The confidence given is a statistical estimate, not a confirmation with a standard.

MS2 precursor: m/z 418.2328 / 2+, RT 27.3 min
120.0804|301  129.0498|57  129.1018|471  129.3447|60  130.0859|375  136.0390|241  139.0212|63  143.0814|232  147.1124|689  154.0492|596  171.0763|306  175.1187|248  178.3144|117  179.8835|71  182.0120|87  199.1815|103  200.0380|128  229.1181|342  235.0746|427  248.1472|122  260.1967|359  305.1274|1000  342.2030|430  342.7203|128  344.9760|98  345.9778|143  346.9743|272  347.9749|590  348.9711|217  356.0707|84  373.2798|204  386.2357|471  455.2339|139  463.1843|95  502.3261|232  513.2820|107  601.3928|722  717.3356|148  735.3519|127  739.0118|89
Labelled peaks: {"y1": 147.1124, "y2": 260.1967, "y3": 373.2798, "y4": 502.3261, "y5": 601.3928, "b2": 235.0746, "b4": 463.1843, "y1-H2O": 129.1018, "y1-NH3": 130.0859, "b2-CH4SO": 171.0763, "parent-CH4SO^2": 386.2357, "int VEL": 342.2030}
Proposed peptides:
* SM[+15.9949]VELLK - 99%
PTMs: oxidation on M2; Backbone bonds with an ion: 5 of 6; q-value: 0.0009; Neutral mass: 834.451 Da; Residues the ladder does not order: S1-M2

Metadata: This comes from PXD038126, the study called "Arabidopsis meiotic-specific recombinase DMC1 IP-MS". Species: Arabidopsis thaliana. Conditions of this sample: treatment: anti-FLAG immunoprecipitation. Proteins were digested with trypsin. Fragment spectra were generated by HCD and measured on Orbitrap Fusion Lumos.